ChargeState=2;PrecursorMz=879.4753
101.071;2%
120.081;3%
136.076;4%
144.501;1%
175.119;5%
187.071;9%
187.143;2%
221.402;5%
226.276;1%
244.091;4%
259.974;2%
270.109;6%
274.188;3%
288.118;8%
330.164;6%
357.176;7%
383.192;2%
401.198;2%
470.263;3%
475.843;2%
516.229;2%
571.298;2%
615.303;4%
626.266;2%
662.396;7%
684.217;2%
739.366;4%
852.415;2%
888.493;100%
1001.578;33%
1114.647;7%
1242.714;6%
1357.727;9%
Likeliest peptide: GETLDQLLPEAFAVVR
Certainty: very strong
Mods: none | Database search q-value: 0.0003
Marked peaks:
101.071;2% Imm-Q
120.081;3% Imm-F
136.076;4% unassigned
144.501;1% unassigned
175.119;5% y1
187.071;9% b2
187.143;2% unassigned
221.402;5% unassigned
226.276;1% unassigned
244.091;4% DQ internal
259.974;2% unassigned
270.109;6% b3-H2O
274.188;3% y2
288.118;8% b3
330.164;6% TLD internal
357.176;7% LDQ internal
383.192;2% b4-H2O
401.198;2% b4
470.263;3% LDQL internal
475.843;2% unassigned
516.229;2% b5
571.298;2% unassigned
615.303;4% unassigned
626.266;2% unassigned
662.396;7% y6
684.217;2% unassigned
739.366;4% b7-H2O
852.415;2% unassigned
888.493;100% y8
1001.578;33% y9
1114.647;7% y10
1242.714;6% y11
1357.727;9% y12

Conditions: The protein sample was treated with trypsin for digestion. These spectra were measured on Orbitrap Fusion. Fragments with a clear isotope pattern were recalculated as singly charged ions.